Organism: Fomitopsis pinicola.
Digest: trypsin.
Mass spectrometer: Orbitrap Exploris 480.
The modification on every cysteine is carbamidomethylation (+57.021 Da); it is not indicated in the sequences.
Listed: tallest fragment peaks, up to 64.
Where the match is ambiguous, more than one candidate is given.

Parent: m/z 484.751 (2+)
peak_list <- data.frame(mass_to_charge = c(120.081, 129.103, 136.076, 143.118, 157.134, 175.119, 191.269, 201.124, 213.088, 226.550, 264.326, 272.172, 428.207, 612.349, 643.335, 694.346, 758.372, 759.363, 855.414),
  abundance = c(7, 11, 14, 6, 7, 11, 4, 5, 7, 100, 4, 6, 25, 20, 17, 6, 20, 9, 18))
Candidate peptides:
* IPDGWQPR	99%
Modifications: none
Chemical formula: C44H65N13O12
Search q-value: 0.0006
Peak identities: 175.119 y1; 272.172 y2; 428.207 y7++; 643.335 y5; 758.372 y6; 855.414 y7